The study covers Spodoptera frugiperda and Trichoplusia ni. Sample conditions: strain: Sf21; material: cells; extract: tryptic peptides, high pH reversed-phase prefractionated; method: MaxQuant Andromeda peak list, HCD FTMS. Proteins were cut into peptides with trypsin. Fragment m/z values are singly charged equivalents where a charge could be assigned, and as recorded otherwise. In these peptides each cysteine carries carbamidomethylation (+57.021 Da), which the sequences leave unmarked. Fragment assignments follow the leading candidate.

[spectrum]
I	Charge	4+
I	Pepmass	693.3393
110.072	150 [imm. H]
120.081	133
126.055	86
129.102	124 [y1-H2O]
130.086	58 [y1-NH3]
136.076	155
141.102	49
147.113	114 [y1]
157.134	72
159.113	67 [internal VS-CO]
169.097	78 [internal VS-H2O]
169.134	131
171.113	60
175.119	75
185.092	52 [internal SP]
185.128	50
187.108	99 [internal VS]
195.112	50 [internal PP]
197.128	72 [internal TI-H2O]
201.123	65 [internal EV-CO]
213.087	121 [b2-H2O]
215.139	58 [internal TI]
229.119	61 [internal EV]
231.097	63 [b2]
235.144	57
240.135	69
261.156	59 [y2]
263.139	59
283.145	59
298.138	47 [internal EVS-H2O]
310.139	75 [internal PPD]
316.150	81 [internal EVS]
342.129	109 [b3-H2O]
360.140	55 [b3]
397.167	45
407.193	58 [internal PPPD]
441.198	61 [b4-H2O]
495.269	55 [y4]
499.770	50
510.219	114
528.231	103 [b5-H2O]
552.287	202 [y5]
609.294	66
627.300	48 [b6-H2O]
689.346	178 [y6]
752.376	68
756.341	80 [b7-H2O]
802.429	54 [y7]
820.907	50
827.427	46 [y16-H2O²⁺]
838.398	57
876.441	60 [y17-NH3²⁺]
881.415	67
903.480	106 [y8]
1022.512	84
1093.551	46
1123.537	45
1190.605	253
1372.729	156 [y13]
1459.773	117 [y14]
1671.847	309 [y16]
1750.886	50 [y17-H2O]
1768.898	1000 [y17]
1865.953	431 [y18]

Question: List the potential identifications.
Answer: ETEVSVEMPPPDSPTGTITLHGPHNK - very strong, 99%

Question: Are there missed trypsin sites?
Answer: Zero missed sites.

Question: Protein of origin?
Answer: SFRICE_000483 (SFRICE_000483, A0A2H1VH60, Spodoptera frugiperda), residues 321 to 346 (not unique: other genes encoding it, 3).

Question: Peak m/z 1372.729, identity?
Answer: The signal at m/z 1372.729 corresponds to y13, namely the last 13 residues (PTGTITLHGPHNK), charge 1+.